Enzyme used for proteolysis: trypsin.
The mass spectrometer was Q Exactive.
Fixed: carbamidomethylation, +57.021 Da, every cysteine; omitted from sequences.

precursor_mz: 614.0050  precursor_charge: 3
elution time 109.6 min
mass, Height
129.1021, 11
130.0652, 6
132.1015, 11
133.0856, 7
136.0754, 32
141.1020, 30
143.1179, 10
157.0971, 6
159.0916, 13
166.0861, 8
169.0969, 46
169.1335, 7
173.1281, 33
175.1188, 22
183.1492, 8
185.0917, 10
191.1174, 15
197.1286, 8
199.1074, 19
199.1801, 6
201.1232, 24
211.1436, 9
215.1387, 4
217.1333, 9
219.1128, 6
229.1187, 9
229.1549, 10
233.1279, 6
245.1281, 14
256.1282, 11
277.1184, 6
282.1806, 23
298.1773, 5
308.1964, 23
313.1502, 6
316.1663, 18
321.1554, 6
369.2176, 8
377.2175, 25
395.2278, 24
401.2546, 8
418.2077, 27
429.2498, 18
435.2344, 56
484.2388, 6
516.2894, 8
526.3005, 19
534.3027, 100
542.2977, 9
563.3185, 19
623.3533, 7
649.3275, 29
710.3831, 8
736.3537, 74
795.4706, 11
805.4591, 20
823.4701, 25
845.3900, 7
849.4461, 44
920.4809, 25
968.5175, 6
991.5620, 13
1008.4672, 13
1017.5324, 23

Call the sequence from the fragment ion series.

The neutral mass of the precursor (m/z 614.0050, 3+) is 1838.993 Da.

y ladder, starting at 19.018 for water plus a proton, read from the C-terminus:
y1 175.1188: +156.1010 = R
y3 435.2344: +260.1156 = a gap that may be L/I + M(+15.99), or P + Y (this step gives no order)
y4 534.3027: +99.0683 = V
y5 649.3275: +115.0248 = D
y6 736.3537: +87.0262 = S
y7 849.4461: +113.0924 = L/I
y8 920.4809: +71.0348 = A
y9 1017.5324: +97.0515 = P
The last y ion falls 822.47 short of MH+, which corresponds to unidentified residues

The b series is read from the N-terminus and starts from a proton (1.007):
b2 245.1281: +244.1208 = a gap that may be F + P, or L/I + M (this step gives no order)
b3 316.1663: +71.0382 = A
b4 429.2498: +113.0835 = L/I
b5 526.3005: +97.0507 = P
b6 623.3533: +97.0528 = P
b8 823.4701: +200.1168 = a gap that may be L/I + S, or T + V (this step gives no order)
b10 991.5620: +168.0919 = a gap that may be A + P (this step gives no order)

Result: {244.1208}ALPP{200.1168}PALSDV{260.1156}R, incomplete where a mass is shown. Each L may be isoleucine.

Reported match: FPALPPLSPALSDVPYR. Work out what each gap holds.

FP weighs 244.121, for the gap of 244.1208.
LS weighs 200.116, for the gap of 200.1168.
PY weighs 260.116, for the gap of 260.1156.
The peptide's calculated mass is 1838.993 Da.

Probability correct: 0.98
Peaks accounted for: 136.0754 immonium Y, 141.1020 int PA-CO, 157.0971 int SP-CO, 169.0969 int PA, 169.1335 int VP-CO, 173.1281 int LS-CO, 175.1188 y1, 183.1492 int LP-CO, 185.0917 int SP, 197.1286 int VP, 201.1232 int LS, 211.1436 int LP, 217.1333 a2, 245.1281 b2, 256.1282 int SPA, 282.1806 int PAL, 298.1773 int PLS, 308.1964 int LPP, 316.1663 b3, 321.1554 y2-NH3, 395.2278 int PPLS, 401.2546 a4, 418.2077 y3-NH3, 429.2498 b4, 435.2344 y3, 484.2388 int PALSD, 516.2894 y4-H2O, 526.3005 b5, 534.3027 y4, 563.3185 int PPLSPA, 623.3533 b6, 649.3275 y5, 736.3537 y6, 795.4706 a8, 805.4591 b8-H2O, 823.4701 b8, 849.4461 y7, 920.4809 y8, 991.5620 b10, 1017.5324 y9